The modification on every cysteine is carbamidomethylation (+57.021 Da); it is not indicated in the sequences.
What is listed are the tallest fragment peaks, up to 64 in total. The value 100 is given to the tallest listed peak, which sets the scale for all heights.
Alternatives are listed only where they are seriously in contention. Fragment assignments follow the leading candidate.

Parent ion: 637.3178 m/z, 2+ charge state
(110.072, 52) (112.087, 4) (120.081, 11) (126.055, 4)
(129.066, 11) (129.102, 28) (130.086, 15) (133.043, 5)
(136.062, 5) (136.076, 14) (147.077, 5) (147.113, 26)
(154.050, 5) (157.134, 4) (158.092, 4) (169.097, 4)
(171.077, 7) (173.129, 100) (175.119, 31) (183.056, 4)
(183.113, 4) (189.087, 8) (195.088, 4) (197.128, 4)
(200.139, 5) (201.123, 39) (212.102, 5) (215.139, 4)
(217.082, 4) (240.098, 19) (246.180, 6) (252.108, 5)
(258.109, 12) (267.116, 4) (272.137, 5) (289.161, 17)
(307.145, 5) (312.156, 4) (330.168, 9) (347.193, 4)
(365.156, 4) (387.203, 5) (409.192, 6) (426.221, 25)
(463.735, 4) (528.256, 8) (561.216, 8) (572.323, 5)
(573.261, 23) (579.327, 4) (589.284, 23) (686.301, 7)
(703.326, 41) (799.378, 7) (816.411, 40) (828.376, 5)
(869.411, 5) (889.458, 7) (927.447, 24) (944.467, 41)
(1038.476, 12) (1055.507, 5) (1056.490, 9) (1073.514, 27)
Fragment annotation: y1 +R = 175.119, y2 +N = 289.161, y3 +H = 426.221, y4 +Y = 589.284, y5 +N = 703.326, y6 +L = 816.411, y7 +Q = 944.467, y8 +E = 1073.514, b2 +SL = 201.123, b3 +E = 330.168, y1-NH3 = 158.092, y2-NH3 = 272.137, y3-NH3 = 409.192, y5-NH3 = 686.301, y6-NH3 = 799.378, y7-NH3 = 927.447, y8-H2O = 1055.507, y8-NH3 = 1056.490, y8-H2O²⁺ = 528.256, b2-H2O = 183.113, b3-H2O = 312.156, a2 = 173.129, internal EQ-H2O = 240.098, internal HN = 252.108, internal EQ = 258.109, imm H = 110.072, imm R-NH3 = 112.087, imm Y = 136.076
Candidate sequences:
1. SLEQLNYHNR (confident)
Chemical formula: C54H84N18O18
Calculated monoisotopic mass: 1272.6211 Da
Precursor mass error: -0.0 ppm
Bond coverage: 8 of 9
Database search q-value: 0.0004
Neutral mass: 1272.621 Da
Stretches of unproven order: S1-L2

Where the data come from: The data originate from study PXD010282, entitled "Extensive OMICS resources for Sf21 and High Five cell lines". Species listed for the study: Spodoptera frugiperda and Trichoplusia ni. The digestion used trypsin. Fragment peaks have been charge-reduced to 1+ wherever their charge could be determined.